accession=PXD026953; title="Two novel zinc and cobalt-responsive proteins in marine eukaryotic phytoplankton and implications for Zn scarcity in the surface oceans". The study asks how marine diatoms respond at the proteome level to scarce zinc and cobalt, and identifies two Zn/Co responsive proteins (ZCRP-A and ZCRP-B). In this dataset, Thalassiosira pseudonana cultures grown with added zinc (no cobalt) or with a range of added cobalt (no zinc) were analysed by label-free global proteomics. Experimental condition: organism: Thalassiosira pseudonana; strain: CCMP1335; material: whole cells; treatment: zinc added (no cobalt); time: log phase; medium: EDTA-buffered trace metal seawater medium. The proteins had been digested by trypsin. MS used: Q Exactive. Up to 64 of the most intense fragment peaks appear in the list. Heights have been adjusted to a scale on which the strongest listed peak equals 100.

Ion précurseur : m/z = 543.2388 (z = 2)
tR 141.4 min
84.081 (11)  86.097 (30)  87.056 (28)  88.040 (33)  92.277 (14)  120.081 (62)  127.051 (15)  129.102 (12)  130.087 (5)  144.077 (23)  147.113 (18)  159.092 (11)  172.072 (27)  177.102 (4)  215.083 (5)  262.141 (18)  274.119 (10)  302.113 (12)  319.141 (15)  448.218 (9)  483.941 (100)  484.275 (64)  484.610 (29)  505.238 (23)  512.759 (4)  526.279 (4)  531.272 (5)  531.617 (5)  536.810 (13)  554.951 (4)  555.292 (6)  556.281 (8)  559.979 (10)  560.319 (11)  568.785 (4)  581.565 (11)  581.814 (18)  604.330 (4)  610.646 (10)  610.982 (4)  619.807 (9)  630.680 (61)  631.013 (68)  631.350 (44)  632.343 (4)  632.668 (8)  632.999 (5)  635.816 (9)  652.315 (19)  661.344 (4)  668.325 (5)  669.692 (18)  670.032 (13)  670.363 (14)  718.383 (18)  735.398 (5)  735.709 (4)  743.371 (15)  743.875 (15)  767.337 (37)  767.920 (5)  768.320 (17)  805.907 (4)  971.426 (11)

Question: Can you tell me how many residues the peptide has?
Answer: The peptide has 9 residues.

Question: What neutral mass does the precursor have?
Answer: 1084.463 Da; that is (m/z − 1.00728) times 2.

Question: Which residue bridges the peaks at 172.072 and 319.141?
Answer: With a residue mass of 147.068, phenylalanine (F) matches the gap of 147.069.

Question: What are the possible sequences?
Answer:
- NGFDFGWDK 99%

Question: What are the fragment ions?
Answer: {"imm(K-NH3)": 84.08, "a1": 87.06, "imm(D)": 88.04, "imm(F)": 120.08, "y1-H2O": 129.10, "y1-NH3": 130.09, "a2": 144.08, "y1": 147.11, "imm(W)": 159.09, "b2": 172.07, "y2": 262.14, "b3-NH3": 302.11, "b3": 319.14, "y3": 448.22, "y4": 505.24, "y5": 652.32, "y6": 767.34, "y8": 971.43}

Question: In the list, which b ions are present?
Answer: b2 and b3.

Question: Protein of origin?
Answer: Fucoxanthin chlorophyll a/c protein 6 (Lhcf6, B8BX92, Thalassiosira pseudonana), residues 150 to 158.

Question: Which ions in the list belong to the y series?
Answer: y1, y2, y3, y4, y5, y6 and y8.